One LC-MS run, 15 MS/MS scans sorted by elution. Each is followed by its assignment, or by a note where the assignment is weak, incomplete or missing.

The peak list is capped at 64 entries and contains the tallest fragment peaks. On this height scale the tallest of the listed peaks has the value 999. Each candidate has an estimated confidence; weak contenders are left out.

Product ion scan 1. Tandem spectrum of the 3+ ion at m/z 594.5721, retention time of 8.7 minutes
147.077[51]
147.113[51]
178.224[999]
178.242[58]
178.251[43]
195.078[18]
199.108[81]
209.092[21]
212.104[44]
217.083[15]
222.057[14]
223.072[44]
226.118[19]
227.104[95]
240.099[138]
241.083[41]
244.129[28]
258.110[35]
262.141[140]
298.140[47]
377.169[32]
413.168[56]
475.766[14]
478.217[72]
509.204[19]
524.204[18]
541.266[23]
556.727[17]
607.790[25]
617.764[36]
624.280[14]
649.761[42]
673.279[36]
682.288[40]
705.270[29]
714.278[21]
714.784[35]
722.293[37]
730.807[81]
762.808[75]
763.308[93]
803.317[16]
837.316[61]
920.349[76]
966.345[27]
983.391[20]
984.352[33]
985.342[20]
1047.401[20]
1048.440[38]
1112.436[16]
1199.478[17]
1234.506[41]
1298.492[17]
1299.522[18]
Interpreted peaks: 147.113 = y1 | 240.099 = b2-H2O | 241.083 = b2-NH3 | 244.129 = y2-H2O | 258.110 = b2 | 262.141 = y2 | 298.140 = PEA internal | 377.169 = y3 | 413.168 = PEAD internal | 478.217 = y4 | 541.266 = PEADK internal | 556.727 = y9²⁺ | 617.764 = y11-CH4SO²⁺ | 649.761 = y11²⁺ | 705.270 = y6-NH3 | 714.278 = y12²⁺ | 714.784 = y12²⁺ iso1 | 722.293 = y6 | 730.807 = y13-CH4SO²⁺ | 762.808 = y13²⁺ | 763.308 = y13²⁺ iso1 | 837.316 = y7 | 920.349 = y8-CH4SO | 966.345 = y8-H2O | 984.352 = y8 | 1112.436 = y9 | 1234.506 = y11-CH4SO
Proposed peptide: EQPEADKM(ox)DEDTDDK
Estimated confidence: 99%
Mass error: -0.0 ppm | Intensity explained: 43% | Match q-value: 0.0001 | Measured neutral mass: 1780.694 Da

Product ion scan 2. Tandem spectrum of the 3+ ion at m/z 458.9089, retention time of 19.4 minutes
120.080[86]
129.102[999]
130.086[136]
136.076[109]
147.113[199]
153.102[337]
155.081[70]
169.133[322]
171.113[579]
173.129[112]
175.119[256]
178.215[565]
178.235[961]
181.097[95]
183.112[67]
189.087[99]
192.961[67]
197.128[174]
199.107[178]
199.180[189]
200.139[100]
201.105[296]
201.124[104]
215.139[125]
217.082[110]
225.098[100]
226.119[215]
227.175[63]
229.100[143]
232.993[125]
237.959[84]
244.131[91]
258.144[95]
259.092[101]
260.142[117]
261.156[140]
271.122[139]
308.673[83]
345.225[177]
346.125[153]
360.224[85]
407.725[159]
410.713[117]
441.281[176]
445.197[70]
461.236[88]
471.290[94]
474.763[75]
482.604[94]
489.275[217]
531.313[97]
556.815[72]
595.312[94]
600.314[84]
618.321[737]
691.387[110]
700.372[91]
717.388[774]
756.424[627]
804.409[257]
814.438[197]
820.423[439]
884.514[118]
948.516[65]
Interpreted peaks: 129.102 = y1-H2O | 130.086 = y1-NH3 | 147.113 = y1 | 171.113 = a2 | 181.097 = b2-H2O | 199.107 = b2 | 410.713 = y7²⁺ | 474.763 = y8²⁺ | 531.313 = y5-CH4SO | 595.312 = y5 | 756.424 = y7-CH4SO | 820.423 = y7 | 884.514 = y8-CH4SO | 948.516 = y8
Proposed peptide: TPPMKPQTSM(ox)LK
Estimated confidence: 90%
Mass error: +0.1 ppm | Intensity explained: 29% | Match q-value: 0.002 | Measured neutral mass: 1373.705 Da

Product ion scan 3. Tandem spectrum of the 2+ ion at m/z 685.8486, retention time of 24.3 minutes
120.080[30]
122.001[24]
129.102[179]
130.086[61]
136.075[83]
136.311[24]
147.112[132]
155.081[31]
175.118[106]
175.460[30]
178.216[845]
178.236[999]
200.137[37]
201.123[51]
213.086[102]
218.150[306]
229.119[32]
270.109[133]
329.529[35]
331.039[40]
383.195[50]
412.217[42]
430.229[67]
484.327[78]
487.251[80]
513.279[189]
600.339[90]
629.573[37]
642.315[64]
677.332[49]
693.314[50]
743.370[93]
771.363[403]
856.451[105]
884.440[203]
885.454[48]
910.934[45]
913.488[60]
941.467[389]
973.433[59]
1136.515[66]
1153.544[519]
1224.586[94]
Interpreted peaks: 129.102 = y1-H2O | 130.086 = y1-NH3 | 147.112 = y1 | 155.081 = GP internal | 200.137 = y2-H2O | 201.123 = y2-NH3 | 213.086 = PD internal | 218.150 = y2 | 270.109 = GPD internal | 383.195 = LGPD internal | 412.217 = y4-H2O | 430.229 = y4 | 487.251 = y5 | 513.279 = b5 | 600.339 = y6 | 642.315 = b6 | 677.332 = precursor-NH3²⁺ | 743.370 = a7 | 771.363 = b7 | 856.451 = a8 | 884.440 = b8 | 941.467 = b9 | 973.433 = y9 | 1136.515 = b11-NH3 | 1153.544 = b11 | 1224.586 = b12
Proposed peptide: RAAVDEELGPDAK
Estimated confidence: 99%
Mass error: -0.8 ppm | Intensity explained: 58% | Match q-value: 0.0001 | Measured neutral mass: 1369.683 Da

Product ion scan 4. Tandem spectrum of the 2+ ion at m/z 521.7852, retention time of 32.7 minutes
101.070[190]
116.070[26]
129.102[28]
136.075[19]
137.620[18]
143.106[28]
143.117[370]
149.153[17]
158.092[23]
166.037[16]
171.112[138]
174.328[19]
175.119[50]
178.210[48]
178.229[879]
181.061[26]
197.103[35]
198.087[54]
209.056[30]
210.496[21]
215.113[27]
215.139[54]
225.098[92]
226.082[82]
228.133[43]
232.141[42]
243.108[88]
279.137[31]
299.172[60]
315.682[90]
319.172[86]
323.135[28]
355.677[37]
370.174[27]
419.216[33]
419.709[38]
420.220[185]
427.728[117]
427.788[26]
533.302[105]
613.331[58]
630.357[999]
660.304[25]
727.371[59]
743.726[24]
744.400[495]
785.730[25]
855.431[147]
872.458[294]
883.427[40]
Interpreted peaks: 101.070 = imm. Q | 143.117 = a2 | 158.092 = y1-NH3 | 171.112 = b2 | 175.119 = y1 | 215.113 = y2-NH3 | 215.139 = LT internal | 228.133 = VQ internal | 232.141 = y2 | 243.108 = QN internal | 299.172 = b3 | 315.682 = y6²⁺ | 319.172 = y3 | 420.220 = y4 | 427.728 = y8-H2O²⁺ | 533.302 = y5 | 613.331 = y6-NH3 | 630.357 = y6 | 727.371 = y7-NH3 | 744.400 = y7 | 855.431 = y8-NH3 | 872.458 = y8
Proposed peptide: AVQNPLTSGR
Estimated confidence: 99%
Mass error: -0.8 ppm | Intensity explained: 68% | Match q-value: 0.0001 | Measured neutral mass: 1041.556 Da

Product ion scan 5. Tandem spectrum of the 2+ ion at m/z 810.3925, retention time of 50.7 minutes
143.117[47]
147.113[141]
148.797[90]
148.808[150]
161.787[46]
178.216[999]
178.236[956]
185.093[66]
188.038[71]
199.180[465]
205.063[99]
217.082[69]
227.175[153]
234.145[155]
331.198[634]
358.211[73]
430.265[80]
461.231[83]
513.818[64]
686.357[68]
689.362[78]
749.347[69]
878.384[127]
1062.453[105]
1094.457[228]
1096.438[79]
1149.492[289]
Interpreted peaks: 147.113 = y1 | 205.063 = b2 | 234.145 = y2 | 331.198 = y3 | 430.265 = y4 | 686.357 = PM(ox)NTIL internal
Proposed peptide: GM(ox)ADNPM(ox)NTILVPSK
Estimated confidence: 90%
Mass error: +0.6 ppm | Intensity explained: 21% | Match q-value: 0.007 | Measured neutral mass: 1618.770 Da

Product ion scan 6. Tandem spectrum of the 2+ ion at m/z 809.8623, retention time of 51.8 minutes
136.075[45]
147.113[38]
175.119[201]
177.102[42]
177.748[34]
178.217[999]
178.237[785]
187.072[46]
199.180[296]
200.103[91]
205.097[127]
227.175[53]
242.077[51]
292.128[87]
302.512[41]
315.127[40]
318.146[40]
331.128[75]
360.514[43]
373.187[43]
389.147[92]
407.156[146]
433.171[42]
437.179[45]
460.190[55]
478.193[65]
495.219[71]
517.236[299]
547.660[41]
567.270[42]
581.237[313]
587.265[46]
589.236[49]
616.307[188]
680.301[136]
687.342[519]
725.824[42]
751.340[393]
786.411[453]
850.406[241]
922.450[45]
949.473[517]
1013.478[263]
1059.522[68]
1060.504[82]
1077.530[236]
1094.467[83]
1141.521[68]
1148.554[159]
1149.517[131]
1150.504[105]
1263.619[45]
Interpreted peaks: 136.075 = imm. Y | 175.119 = y1 | 177.102 = a2 | 205.097 = b2 | 292.128 = b3 | 315.127 = DAQ internal | 389.147 = b4-H2O | 407.156 = b4 | 437.179 = y3 | 460.190 = b5-H2O | 478.193 = b5 | 517.236 = y5-CH4SO | 581.237 = y5 | 616.307 = y6-CH4SO | 680.301 = y6 | 687.342 = y7-CH4SO | 751.340 = y7 | 786.411 = y8-CH4SO | 850.406 = y8 | 949.473 = y9-CH4SO | 1013.478 = y9 | 1077.530 = y10-CH4SO | 1141.521 = y10
Proposed peptide: FGSDAQYVAVGSM(ox)DR
Estimated confidence: 99%
Mass error: +0.4 ppm | Intensity explained: 55% | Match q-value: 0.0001 | Measured neutral mass: 1617.710 Da

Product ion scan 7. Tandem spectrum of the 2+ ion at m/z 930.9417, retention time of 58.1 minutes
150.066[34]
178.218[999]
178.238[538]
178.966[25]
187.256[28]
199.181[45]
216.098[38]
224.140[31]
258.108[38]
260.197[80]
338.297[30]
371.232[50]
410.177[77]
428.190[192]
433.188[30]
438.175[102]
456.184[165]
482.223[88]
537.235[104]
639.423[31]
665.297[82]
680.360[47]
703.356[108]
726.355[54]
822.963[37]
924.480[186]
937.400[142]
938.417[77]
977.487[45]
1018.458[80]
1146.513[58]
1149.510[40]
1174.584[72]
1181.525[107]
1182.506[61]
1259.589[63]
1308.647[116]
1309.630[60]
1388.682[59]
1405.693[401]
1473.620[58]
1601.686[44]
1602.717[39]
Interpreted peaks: 260.197 = y2 | 371.232 = y3-NH3 | 428.190 = a5 | 438.175 = b5-H2O | 456.184 = b5 | 482.223 = PPDTA internal | 537.235 = PFYE internal | 665.297 = PFYEQ internal | 680.360 = y5 | 703.356 = y12²⁺ | 924.480 = y7 | 937.400 = b10 | 1181.525 = b12 | 1308.647 = y11 | 1388.682 = y12-NH3 | 1405.693 = y12 | 1473.620 = b14 | 1601.686 = b15
Proposed peptide: GSSSHPPDTAPFYEQIK
Estimated confidence: 90%
Mass error: -0.1 ppm | Intensity explained: 45% | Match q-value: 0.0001 | Measured neutral mass: 1859.869 Da

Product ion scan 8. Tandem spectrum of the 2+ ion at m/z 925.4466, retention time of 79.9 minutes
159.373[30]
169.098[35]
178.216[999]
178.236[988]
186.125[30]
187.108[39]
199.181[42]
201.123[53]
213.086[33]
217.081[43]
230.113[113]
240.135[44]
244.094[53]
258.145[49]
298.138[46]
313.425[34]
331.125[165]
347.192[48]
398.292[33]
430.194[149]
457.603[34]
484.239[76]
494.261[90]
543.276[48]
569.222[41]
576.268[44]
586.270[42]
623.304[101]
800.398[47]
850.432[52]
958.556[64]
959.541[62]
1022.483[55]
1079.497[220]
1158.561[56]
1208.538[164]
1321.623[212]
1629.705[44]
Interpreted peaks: 169.098 = b2-H2O | 187.108 = b2 | 244.094 = EGG internal | 258.145 = y2-H2O | 298.138 = b3-H2O | 331.125 = SEN internal | 347.192 = y3 | 430.194 = b4 | 494.261 = y4 | 623.304 = y5 | 850.432 = y7 | 1022.483 = y9 | 1079.497 = y10 | 1208.538 = y11 | 1321.623 = y12
Proposed peptide: VSENVLEGGDNIEFAEK
Estimated confidence: 99%
Mass error: +2.4 ppm | Intensity explained: 33% | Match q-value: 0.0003 | Measured neutral mass: 1848.879 Da

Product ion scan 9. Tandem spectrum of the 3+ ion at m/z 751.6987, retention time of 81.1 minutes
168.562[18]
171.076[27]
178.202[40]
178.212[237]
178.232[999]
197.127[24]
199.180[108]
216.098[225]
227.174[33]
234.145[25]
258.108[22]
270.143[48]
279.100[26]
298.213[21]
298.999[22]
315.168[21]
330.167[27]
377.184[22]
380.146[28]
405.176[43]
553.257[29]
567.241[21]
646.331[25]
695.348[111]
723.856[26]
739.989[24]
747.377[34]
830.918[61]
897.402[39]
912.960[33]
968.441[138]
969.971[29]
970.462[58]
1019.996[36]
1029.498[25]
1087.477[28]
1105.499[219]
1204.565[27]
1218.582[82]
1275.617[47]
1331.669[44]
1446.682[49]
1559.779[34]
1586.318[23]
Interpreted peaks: 216.098 = b2 | 315.168 = b3 | 330.167 = TID internal | 380.146 = DYT internal | 553.257 = y9²⁺ | 695.348 = y5 | 723.856 = y12²⁺ | 830.918 = y14²⁺ | 897.402 = y7 | 968.441 = y8 | 969.971 = y16²⁺ | 1087.477 = y9-H2O | 1105.499 = y9 | 1218.582 = y10 | 1331.669 = y11 | 1446.682 = y12 | 1559.779 = y13
Proposed peptide: TNVDYTIDLLHASDYRDNK
Estimated confidence: 99%
Mass error: +1.5 ppm | Intensity explained: 36% | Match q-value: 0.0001 | Measured neutral mass: 2252.074 Da

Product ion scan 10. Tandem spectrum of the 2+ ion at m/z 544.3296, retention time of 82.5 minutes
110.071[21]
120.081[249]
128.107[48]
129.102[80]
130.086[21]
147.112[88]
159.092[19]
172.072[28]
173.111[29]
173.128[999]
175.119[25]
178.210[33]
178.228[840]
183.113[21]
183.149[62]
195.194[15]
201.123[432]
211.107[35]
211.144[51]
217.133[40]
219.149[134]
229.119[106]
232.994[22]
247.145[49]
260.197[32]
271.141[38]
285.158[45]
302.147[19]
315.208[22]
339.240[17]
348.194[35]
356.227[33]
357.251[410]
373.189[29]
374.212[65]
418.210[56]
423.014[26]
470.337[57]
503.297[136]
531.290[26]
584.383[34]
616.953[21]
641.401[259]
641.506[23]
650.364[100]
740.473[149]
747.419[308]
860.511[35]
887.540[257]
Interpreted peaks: 120.081 = imm. F | 129.102 = y1-H2O | 130.086 = y1-NH3 | 147.112 = y1 | 172.072 = GN internal | 173.128 = a2 | 183.113 = b2-H2O | 183.149 = LP-CO internal | 201.123 = b2 | 211.144 = LP internal | 219.149 = VF-CO internal | 247.145 = VF internal | 260.197 = y2 | 271.141 = VGN internal | 285.158 = GNL internal | 339.240 = y3-H2O | 348.194 = b3 | 357.251 = y3 | 418.210 = FVGN internal | 470.337 = y4 | 584.383 = y5 | 641.401 = y6 | 740.473 = y7 | 887.540 = y8
Proposed peptide: TVFVGNLPLK
Estimated confidence: 99%
Mass error: +0.8 ppm | Intensity explained: 63% | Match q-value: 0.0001 | Measured neutral mass: 1086.645 Da

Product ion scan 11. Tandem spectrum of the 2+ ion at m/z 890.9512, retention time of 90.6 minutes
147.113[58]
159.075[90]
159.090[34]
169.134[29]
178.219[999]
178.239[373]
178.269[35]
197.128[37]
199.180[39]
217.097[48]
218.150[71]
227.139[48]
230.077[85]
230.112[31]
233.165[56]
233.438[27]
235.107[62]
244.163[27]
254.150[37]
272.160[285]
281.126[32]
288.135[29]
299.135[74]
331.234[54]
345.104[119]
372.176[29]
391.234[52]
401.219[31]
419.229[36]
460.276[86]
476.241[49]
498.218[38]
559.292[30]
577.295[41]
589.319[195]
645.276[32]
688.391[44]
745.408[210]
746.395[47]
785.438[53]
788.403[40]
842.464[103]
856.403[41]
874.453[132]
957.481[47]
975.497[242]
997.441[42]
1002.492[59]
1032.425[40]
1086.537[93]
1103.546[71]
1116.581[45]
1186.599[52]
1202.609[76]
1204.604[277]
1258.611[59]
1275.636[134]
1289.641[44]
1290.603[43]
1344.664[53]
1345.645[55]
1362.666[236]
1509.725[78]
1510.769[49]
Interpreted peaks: 147.113 = y1 | 159.075 = b2 | 217.097 = FS-H2O internal | 218.150 = y2 | 230.112 = TQ internal | 235.107 = FS internal | 244.163 = a3 | 254.150 = b3-H2O | 272.160 = b3 | 331.234 = y3 | 372.176 = EEL internal | 391.234 = a4 | 401.219 = b4-H2O | 419.229 = b4 | 460.276 = y4 | 559.292 = b6-H2O | 577.295 = b6 | 589.319 = y5 | 688.391 = y6 | 745.408 = y7 | 788.403 = b8-H2O | 874.453 = y8 | 957.481 = y9-H2O | 975.497 = y9 | 1086.537 = y10-NH3 | 1103.546 = y10 | 1186.599 = y11-H2O | 1204.604 = y11 | 1258.611 = y12-NH3 | 1275.636 = y12 | 1344.664 = y13-H2O | 1345.645 = y13-NH3 | 1362.666 = y13 | 1509.725 = y14
Proposed peptide: TGLFSATQTEGVEELAK
Estimated confidence: 99%
Mass error: -0.7 ppm | Intensity explained: 53% | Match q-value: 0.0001 | Measured neutral mass: 1779.888 Da

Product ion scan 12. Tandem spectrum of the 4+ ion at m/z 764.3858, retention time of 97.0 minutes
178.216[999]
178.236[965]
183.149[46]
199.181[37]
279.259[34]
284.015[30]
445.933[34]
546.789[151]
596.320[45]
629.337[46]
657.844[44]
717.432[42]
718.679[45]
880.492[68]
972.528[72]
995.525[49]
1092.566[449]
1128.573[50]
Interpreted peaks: 183.149 = a2 | 546.789 = y9²⁺ | 596.320 = y10²⁺ | 629.337 = PPPHLS internal | 657.844 = b12²⁺ | 717.432 = y6 | 880.492 = y7 | 995.525 = y8 | 1092.566 = y9
Proposed peptide: IPPPHLSPFVDNEAEGYVPDYAETIKR
Estimated confidence: 60%
Alternatives: none of these (40%)
Measured neutral mass: 3053.514 Da

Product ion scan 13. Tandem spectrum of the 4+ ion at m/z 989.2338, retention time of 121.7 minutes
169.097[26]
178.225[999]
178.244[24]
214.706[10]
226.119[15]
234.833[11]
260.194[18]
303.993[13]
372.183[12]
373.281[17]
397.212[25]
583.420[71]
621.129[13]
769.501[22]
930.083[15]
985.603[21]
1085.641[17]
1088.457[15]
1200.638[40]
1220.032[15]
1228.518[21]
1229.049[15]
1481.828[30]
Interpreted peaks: 260.194 = y2 | 372.183 = b3 | 373.281 = y3 | 583.420 = y5 | 769.501 = y6 | 1085.641 = y9 | 1088.457 = b10 | 1200.638 = y10 | 1228.518 = b12-H2O | 1481.828 = y13
Proposed peptide: QDKTENDAADTGDYM(ox)IKPQSFTPAIDTSQWPILLK
Estimated confidence: 90%
Mass error: +0.5 ppm | Intensity explained: 18% | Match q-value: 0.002 | Measured neutral mass: 3952.906 Da

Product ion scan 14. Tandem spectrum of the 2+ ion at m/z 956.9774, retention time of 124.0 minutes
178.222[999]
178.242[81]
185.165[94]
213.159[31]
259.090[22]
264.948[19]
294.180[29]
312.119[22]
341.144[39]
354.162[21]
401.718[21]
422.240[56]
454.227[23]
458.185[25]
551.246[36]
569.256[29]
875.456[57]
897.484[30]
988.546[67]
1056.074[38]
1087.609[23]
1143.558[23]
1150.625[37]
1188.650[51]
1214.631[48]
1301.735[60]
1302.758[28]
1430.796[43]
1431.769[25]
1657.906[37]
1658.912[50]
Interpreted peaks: 259.090 = b2 | 294.180 = y2 | 312.119 = b3-H2O | 422.240 = y4 | 458.185 = b4 | 897.484 = y8 | 1150.625 = y11-CH4SO | 1214.631 = y11
Proposed peptide: EEAQQLAM(ox)VFQTVGAFK
Estimated confidence: 90%
Mass error: +0.1 ppm | Intensity explained: 12% | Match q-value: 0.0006 | Measured neutral mass: 1911.940 Da

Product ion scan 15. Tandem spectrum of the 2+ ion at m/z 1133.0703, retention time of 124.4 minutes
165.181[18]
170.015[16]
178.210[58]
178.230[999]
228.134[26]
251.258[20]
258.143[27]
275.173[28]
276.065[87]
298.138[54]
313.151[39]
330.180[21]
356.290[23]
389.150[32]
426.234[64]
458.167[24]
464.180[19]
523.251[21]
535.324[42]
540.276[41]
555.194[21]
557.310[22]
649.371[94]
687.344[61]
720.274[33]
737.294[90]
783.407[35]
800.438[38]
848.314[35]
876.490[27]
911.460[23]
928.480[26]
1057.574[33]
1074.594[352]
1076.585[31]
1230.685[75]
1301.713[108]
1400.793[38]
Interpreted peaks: 228.134 = QV internal | 258.143 = y2-NH3 | 275.173 = y2 | 276.065 = b2 | 313.151 = PTN internal | 389.150 = b3 | 426.234 = PTNI internal | 458.167 = b4-H2O | 535.324 = y4 | 540.276 = PTNIN internal | 649.371 = y5 | 687.344 = PTNINF internal | 720.274 = b6-NH3 | 737.294 = b6 | 876.490 = y7 | 1057.574 = y9-NH3 | 1074.594 = y9 | 1230.685 = y11 | 1301.713 = y12 | 1400.793 = y13
Proposed peptide: DC(cam)LSNFQVAGVPTNINFLQK
Estimated confidence: 99%
Mass error: +0.0 ppm | Intensity explained: 47% | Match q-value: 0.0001 | Measured neutral mass: 2264.126 Da

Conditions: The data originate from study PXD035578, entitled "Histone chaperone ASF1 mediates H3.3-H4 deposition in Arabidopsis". The biological material was derived from Arabidopsis thaliana. The study asks whether the Arabidopsis histone chaperone ASF1 works with the HIRA (H3.3) or CAF-1 (H3.1) deposition pathway. Immunoprecipitation-mass spectrometry of tagged ASF1A and ASF1B from inflorescences identified interacting proteins, alongside genetic, chromatin and transcriptomic analyses of asf1 mutants. Sample details: strain: Col-0; method: IP-MS, 140 min gradient, Orbitrap. Proteolytic enzyme: trypsin. Acquired with HCD fragmentation.